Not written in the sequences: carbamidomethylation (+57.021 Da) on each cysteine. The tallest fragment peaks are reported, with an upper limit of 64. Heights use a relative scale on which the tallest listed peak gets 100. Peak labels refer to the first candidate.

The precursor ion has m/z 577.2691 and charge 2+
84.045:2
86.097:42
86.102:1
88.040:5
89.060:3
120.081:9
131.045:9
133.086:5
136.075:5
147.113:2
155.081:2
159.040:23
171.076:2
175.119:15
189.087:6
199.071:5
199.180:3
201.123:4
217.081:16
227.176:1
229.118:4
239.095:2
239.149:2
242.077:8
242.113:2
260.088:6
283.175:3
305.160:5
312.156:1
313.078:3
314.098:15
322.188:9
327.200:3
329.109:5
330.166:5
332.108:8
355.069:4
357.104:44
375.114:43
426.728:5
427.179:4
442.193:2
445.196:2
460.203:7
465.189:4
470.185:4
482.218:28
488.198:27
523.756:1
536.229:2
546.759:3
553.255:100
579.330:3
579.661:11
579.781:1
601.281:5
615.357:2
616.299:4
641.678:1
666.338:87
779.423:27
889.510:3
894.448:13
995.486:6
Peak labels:
175.12	y1+ +R
322.19	y2+ +F
482.22	y3+ +C
553.26	y4+ +A
666.34	y5+ +L
779.42	y6+ +L
894.45	y7+ +D
159.04	b1+ +[+43.0058]-D
260.09	b2+ +T
375.11	b3+ +D
488.20	b4+ +L
601.28	b5+ +L
305.16	y2-NH3+
465.19	y3-NH3+
536.23	y4-NH3+
242.08	b2-H2O+
357.10	b3-H2O+
470.19	b4-H2O+
131.05	a1+
460.20	a4+
189.09	int(TD-CO)
199.07	int(TD-H2O)
199.18	int(LL-CO)
201.12	int(DL-CO)
217.08	int(TD)
227.18	int(LL)
229.12	int(DL)
312.16	int(TDL-H2O)
330.17	int(TDL)
86.10	Imm-L/I
88.04	Imm-D
120.08	Imm-F
Likeliest peptide: [+43.0058]-DTDLLACFR (confidence 0.90)
Monoisotopic mass: 1152.5234 Da | Share of listed intensity explained: 83% | Bonds covered: 8 of 8 | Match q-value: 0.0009 | Species: Synechocystis sp.

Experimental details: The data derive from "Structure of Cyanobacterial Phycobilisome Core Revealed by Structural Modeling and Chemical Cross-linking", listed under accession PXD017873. The sample derives from Synechocystis sp. PCC 6803 substr. GT-S. Enzymatic digestion was performed using trypsin. Data were collected on Q Exactive HF.